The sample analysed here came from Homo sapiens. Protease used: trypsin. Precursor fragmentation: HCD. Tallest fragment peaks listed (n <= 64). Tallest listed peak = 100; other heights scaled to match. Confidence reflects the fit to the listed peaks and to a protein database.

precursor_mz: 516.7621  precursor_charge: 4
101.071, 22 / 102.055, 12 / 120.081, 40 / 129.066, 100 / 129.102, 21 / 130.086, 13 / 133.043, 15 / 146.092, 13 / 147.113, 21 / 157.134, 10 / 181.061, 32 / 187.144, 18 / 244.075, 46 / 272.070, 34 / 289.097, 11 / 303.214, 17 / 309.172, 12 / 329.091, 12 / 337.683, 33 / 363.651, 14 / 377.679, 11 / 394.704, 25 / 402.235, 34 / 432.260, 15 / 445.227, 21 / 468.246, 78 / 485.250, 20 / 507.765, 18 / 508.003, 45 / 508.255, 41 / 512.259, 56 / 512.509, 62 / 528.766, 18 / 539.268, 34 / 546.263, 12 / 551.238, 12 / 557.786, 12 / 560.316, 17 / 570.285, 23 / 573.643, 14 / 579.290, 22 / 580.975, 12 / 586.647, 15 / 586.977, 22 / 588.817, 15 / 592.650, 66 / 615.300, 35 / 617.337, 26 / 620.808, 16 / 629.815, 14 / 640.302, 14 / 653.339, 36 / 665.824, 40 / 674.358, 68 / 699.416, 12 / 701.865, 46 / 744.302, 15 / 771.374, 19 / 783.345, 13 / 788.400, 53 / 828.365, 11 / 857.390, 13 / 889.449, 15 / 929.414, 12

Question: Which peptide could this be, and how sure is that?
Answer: QC(cam)GGTTRIISTTNGGQERK
Assignment confidence: 99%

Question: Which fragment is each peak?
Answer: {"147.113": "y1 +K", "303.214": "y2 +R", "432.260": "y3 +E", "560.316": "y4 +Q", "617.337": "y5 +G", "309.172": "y5^2", "674.358": "y6 +G", "337.683": "y6^2", "788.400": "y7 +N", "394.704": "y7^2", "889.449": "y8 +T", "445.227": "y8^2", "539.268": "y10^2 +ST", "573.643": "y16^3", "592.650": "y17^3 +G", "289.097": "b2 +QC(cam)", "129.102": "y1-H2O", "130.086": "y1-NH3", "771.374": "y7-NH3", "272.070": "b2-NH3", "329.091": "b3-NH3", "744.302": "b7-NH3", "857.390": "b8-NH3", "485.250": "b9-H2O^2", "528.766": "b10-H2O^2", "579.290": "b11-H2O^2", "629.815": "b12-H2O^2", "101.071": "a1", "512.259": "precursor-H2O^4", "512.509": "precursor-NH3^4", "102.055": "immonium E", "133.043": "immonium C(cam)"}

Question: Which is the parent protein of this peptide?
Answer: Amine oxidase [flavin-containing] B (MAOB, P27338), residues 191 to 209.